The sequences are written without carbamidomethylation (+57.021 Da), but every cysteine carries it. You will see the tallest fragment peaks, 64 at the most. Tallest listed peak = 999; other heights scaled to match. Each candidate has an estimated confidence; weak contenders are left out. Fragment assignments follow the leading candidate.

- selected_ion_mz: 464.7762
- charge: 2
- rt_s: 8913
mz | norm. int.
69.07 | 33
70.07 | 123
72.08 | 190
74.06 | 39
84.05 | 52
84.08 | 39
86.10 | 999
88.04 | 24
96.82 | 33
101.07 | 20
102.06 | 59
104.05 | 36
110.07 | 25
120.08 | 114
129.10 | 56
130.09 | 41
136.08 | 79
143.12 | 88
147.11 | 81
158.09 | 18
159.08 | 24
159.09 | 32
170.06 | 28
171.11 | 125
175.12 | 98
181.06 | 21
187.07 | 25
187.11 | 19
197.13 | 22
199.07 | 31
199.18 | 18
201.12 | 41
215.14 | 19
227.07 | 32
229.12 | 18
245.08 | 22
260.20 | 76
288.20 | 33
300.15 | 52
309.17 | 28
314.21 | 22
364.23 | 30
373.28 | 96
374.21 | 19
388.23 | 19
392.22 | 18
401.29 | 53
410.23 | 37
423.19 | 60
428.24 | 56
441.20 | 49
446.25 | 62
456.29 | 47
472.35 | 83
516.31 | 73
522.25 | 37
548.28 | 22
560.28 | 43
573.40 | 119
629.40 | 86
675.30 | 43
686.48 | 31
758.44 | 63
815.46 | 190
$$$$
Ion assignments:
y1	175.12
y2	288.20
y3	401.29
y4	516.31
y5	629.40
y6	758.44
y7	815.46
b2	171.11
b3	300.15
y1-NH3	158.09
a2	143.12
internal-GE-CO	159.08
internal-GE	187.07
internal-LD-CO	201.12
internal-LD	229.12
imm. E-H2O	84.05
imm. L/I	86.10
imm. D	88.04
imm. E	102.06
Match: IGELDLLR (confidence 0.99)
Modifications: none; Mass error: -1.2 ppm; Explained intensity: 50%; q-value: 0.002; Precursor neutral mass: 927.538 Da; Cleavage: one end was not made by the enzyme; Residues the ladder does not order: none

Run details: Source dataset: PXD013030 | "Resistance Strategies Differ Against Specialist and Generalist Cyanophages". Experimental condition: organism: Synechococcus; treatment: uninfected. Digestion was done with trypsin. For these measurements the instrument was Q Exactive and fragmentation was done by HCD.